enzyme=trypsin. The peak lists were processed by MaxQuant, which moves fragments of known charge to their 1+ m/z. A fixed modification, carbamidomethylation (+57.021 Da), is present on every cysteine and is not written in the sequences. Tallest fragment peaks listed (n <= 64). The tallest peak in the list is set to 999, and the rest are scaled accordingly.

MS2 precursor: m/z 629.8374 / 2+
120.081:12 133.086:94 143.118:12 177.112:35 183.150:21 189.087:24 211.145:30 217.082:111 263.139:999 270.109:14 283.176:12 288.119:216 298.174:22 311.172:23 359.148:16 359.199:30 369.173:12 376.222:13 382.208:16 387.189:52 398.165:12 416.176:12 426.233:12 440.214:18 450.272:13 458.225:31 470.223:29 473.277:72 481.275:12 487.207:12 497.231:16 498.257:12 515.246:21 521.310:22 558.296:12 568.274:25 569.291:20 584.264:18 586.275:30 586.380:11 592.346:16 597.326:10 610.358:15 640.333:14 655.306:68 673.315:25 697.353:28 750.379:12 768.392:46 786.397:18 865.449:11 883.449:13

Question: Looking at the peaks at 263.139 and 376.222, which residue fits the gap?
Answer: The observed gap, 113.083, agrees with the residue mass of leucine or isoleucine (L/I), 113.084.

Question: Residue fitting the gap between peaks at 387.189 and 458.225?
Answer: The gap is 71.036, which matches alanine (A), residue mass 71.037.

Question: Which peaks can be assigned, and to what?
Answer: y2 +PF = 263.139, y3 +L = 376.222, y4 +P = 473.277, b2 +SE = 217.082, b3 +A = 288.119, b4 +V = 387.189, b5 +A = 458.225, b6 +G = 515.246, b8 +AS = 673.315, b9 +L = 786.397, b10 +P = 883.449, b3-18 = 270.109, b4-18 = 369.173, b5-18 = 440.214, b6-18 = 497.231, b7-18 = 568.274, b8-18 = 655.306, b9-18 = 768.392, b10-18 = 865.449, a2 = 189.087, LP-28 internal = 183.150, LP internal = 211.145, SLP internal = 298.174, immonium F = 120.081

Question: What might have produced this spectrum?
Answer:
  SEAVAGASLPLPF (0.99)